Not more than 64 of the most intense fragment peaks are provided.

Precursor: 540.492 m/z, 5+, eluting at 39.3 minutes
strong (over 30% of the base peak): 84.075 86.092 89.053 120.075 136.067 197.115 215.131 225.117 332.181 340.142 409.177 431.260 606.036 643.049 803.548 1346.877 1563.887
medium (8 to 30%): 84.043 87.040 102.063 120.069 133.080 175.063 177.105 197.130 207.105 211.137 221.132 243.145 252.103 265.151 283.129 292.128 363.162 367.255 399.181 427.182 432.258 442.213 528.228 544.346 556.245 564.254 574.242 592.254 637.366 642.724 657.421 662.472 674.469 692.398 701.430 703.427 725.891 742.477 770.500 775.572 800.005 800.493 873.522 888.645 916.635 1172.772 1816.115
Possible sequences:
1. EIDSFYQAFNHPLRPLLLIVGGAK [strong]
Cleavages seen: 8 of 23
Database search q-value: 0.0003
Stretches of unproven order: E1-F5, Y6-Q7, A8-N10, P12-L16, V20-K24
Annotated peaks: 427.182 [b4-H2O]; 431.260 [y5]; 544.346 [y6]; 574.242 [b5-H2O]; 592.254 [b5]; 606.036 [y17+++]; 657.421 [y7]; 742.477 [y14++]; 770.500 [y8]; 1346.877 [y13]; 1816.115 [y17]

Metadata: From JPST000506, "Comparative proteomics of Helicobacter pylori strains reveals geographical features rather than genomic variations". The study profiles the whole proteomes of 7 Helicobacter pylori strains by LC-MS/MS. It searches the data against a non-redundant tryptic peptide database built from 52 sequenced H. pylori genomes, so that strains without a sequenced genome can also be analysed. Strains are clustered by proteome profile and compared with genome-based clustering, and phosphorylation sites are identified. Protein cleavage by trypsin.